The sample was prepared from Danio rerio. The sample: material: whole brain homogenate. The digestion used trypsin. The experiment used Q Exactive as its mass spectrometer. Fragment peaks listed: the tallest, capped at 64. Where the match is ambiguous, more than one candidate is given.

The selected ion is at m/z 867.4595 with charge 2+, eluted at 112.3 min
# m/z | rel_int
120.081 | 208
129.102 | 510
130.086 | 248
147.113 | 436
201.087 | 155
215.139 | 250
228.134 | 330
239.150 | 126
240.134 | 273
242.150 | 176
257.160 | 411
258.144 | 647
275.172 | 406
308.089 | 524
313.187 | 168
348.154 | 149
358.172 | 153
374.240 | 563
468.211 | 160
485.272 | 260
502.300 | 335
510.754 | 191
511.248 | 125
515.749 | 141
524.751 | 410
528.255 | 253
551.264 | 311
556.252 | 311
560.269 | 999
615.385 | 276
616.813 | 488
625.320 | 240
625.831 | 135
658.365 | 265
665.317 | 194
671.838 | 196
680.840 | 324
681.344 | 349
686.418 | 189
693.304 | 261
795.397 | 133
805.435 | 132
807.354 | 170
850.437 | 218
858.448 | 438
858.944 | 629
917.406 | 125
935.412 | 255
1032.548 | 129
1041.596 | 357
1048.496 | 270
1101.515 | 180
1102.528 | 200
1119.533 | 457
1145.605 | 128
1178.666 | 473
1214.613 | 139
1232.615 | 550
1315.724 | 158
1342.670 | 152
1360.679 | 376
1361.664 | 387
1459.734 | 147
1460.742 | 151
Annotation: 147.11 = y1 +K; 275.17 = y2 +Q; 374.24 = y3 +V; 502.30 = y4 +Q; 615.39 = y5 +L; 686.42 = y6 +A; 1041.60 = y9 +NQL; 1178.67 = y10 +H; 1315.72 = y11 +H; 658.37 = y11^2+; 201.09 = b2 +EA; 348.15 = b3 +F; 556.25 = b5 +AH; 693.30 = b6 +H; 807.35 = b7 +N; 935.41 = b8 +Q; 468.21 = b8^2+; 1048.50 = b9 +L; 524.75 = b9^2+; 1119.53 = b10 +A; 560.27 = b10^2+; 1232.62 = b11 +L; 616.81 = b11^2+; 1360.68 = b12 +Q; 680.84 = b12^2+; 1459.73 = b13 +V; 129.10 = y1-H2O; 130.09 = y1-NH3; 257.16 = y2-H2O; 258.14 = y2-NH3; 485.27 = y4-NH3; 917.41 = b8-H2O; 515.75 = b9-H2O^2+; 1101.52 = b10-H2O; 551.26 = b10-H2O^2+; 1214.61 = b11-H2O; 1342.67 = b12-H2O; 671.84 = b12-H2O^2+; 528.26 = a5; 665.32 = a6; 858.45 = precursor-H2O^2+; 858.94 = precursor-NH3^2+; 228.13 = internal QV; 242.15 = internal QL; 313.19 = internal QLA; 120.08 = imm. F; 681.34 = b12^2+ 13C; 1460.74 = b13 13C
Candidates, best first: {"EAFAHHNQLALQVQK": "99%"}
Error: +2.0 ppm | Cleavages seen: 13 of 14 | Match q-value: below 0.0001 | Source protein: Nuclear migration protein nudC (nudc, Q7ZVD2) | Location: 55-69 | Taxon: Danio rerio | Observed mass: 1732.904 Da | Order not shown by the fragments: E1-A2